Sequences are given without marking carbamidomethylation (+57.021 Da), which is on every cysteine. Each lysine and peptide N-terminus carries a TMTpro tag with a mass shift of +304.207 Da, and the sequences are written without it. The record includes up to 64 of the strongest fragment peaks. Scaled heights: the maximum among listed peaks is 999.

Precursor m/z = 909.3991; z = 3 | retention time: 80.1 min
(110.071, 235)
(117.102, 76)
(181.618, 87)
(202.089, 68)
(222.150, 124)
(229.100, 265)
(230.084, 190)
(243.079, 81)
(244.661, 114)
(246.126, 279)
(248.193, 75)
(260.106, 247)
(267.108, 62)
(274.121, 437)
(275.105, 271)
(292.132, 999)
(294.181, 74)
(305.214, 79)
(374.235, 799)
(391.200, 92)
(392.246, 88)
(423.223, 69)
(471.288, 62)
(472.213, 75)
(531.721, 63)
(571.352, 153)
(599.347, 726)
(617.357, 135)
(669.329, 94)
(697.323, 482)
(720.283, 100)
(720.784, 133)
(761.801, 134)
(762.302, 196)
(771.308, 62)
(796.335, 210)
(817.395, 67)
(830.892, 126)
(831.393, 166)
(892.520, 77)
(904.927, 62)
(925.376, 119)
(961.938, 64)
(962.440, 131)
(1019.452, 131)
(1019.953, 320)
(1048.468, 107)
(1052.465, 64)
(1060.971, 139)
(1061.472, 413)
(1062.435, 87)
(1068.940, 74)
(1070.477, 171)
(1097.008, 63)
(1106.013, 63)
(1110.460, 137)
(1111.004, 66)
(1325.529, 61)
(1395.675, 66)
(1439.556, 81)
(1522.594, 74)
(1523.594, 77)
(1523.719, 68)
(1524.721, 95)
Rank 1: S[Phospho]PQPPVEEEDEHFDDTVVCL - very strong
PTMs: phosphorylation on S1
Calculated monoisotopic mass: 2725.1791 Da
Share of listed intensity explained: 43%
Protein match: Heterogeneous nuclear ribonucleoprotein U (HNRNPU, Q00839)
Location: 271-290
Taxon: Homo sapiens
Termini: one end was not made by the enzyme
Fragment matches:
110.071,H immonium
274.121,y2-H2O
292.132,y2
294.181,PPV internal
305.214,cleaved tag
391.200,y3
423.223,PPVE internal
471.288,b2-H3PO4
472.213,b1
599.347,b3-H3PO4
669.329,a3
697.323,b3
830.892,b12-H3PO4(2+)
831.393,b12-H3PO4(2+) iso1
892.520,b6-H3PO4
961.938,b14-H3PO4(2+)
962.440,b14-H3PO4(2+) iso1
1019.452,b15-H3PO4(2+)
1070.477,y18-H2O(2+)
1110.460,b16-NH3(2+)
1523.719,b11-H3PO4
1524.721,b11-H3PO4 iso1

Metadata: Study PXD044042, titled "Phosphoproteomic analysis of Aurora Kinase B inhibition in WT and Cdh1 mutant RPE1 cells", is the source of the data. The sample comes from Homo sapiens. Sample conditions: strain: RPE1; material: cells; tmt mix: wild type and Cdh1 mutant, barasertib and untreated. Peptides were generated by digestion with trypsin. Acquired on Orbitrap Eclipse with HCD.